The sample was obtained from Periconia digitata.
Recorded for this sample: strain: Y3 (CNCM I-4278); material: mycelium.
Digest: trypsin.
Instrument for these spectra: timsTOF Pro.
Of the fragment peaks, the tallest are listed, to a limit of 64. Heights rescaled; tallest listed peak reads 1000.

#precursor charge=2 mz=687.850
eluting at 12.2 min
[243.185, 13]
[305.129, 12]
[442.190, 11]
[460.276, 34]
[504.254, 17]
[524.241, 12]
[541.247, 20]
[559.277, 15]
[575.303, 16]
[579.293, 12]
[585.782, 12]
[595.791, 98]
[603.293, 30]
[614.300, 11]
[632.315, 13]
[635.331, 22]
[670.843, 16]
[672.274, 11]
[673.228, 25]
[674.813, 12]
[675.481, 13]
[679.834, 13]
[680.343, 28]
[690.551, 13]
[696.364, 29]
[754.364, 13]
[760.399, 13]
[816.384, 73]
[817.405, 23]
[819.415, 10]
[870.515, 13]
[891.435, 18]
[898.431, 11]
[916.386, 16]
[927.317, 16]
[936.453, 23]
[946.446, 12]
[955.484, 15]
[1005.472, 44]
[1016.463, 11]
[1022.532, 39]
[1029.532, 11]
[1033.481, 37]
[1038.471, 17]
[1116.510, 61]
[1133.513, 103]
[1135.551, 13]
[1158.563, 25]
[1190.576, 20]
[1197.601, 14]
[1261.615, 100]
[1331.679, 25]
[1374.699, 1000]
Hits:
* IKQDSVEDIEAK 0.99
Mods: none
Calculated monoisotopic mass: 1373.7038 Da
Share of listed intensity explained: 17%
Backbone bonds with an ion: 6 of 11
Protein match: Proline iminopeptidase (PDIGIT_LOCUS8606, A0A9W4XL23)
Position in protein: 233-244
Precursor neutral mass: 1373.685 Da
Stretches of unproven order: D4-E7, I9-E10, A11-K12
Peak labels: {"y4+": 460.276, "y5+": 575.303, "b10++": 579.293, "b8-NH3+": 898.431, "y9+": 1005.472, "y10-NH3+": 1116.510, "y10+": 1133.513, "y11+": 1261.615}